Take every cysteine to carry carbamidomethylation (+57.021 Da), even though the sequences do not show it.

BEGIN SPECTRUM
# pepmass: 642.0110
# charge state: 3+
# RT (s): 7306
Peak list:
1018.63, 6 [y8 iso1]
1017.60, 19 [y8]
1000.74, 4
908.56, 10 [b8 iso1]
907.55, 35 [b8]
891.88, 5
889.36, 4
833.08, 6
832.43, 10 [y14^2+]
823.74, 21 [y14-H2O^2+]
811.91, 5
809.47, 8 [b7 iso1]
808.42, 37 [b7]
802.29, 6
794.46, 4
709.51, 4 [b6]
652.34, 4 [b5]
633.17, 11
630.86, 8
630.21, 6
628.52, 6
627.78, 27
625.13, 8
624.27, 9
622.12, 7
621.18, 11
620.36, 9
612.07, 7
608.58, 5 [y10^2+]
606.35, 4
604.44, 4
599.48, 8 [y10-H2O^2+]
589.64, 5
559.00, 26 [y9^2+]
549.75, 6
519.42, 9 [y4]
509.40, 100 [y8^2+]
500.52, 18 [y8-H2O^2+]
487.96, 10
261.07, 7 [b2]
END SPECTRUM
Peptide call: FLYDIGVVPTK[Carbamyl]EPFQK
ID confidence: 40%
Competing matches: nothing close

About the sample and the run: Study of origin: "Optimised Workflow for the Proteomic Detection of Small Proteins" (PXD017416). Derived from Bacillus subtilis subsp. subtilis str. 168. Proteolysis was carried out with trypsin. Fragmentation was carried out by CID. Fragment m/z values are accurate only to about 0.5.